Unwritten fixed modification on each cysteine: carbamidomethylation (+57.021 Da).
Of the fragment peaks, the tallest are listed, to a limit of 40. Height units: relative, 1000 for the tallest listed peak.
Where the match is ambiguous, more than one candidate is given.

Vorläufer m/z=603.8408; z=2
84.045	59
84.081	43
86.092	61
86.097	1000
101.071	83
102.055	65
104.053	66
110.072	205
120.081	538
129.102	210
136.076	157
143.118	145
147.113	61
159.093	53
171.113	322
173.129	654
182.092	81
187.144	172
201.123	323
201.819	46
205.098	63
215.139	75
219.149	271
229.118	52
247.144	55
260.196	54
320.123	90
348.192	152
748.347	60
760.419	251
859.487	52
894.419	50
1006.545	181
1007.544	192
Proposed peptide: TVFVGGGLTDLK (probable)
Mods: none; Molecular formula: C55H91N13O17; Calculated monoisotopic mass: 1205.6656 Da; Bonds covered: 5 of 11; Observed mass: 1205.667 Da
Peaks accounted for: K-NH3 immonium (84.08); L/I immonium (86.10); F immonium (120.08); y1-H2O (129.10); int GL-CO (143.12); y1 (147.11); int GL (171.11); a2 (173.13); int LT-CO (187.14); b2 (201.12); int LT (215.14); int VF-CO (219.15); int DL (229.12); int VF (247.14); y2 (260.20); b3 (348.19); y8 (760.42); y9 (859.49)

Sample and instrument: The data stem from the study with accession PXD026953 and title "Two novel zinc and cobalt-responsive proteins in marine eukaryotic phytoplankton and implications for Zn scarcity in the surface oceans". Log-phase biomass pooled from duplicate cultures; SDS/HEPES lysis, DTT/iodoacetamide, magnetic bead (SP3-like) cleanup, overnight trypsin digestion; reverse-phase LC-MS/MS on a Q Exactive, technical triplicate injections, spectral counting. Experimental condition: organism: Thalassiosira pseudonana; strain: CCMP1335; material: whole cells; treatment: zinc added (no cobalt); time: log phase; medium: EDTA-buffered trace metal seawater medium. Digestion protease: trypsin. Note that the instrument was Q Exactive.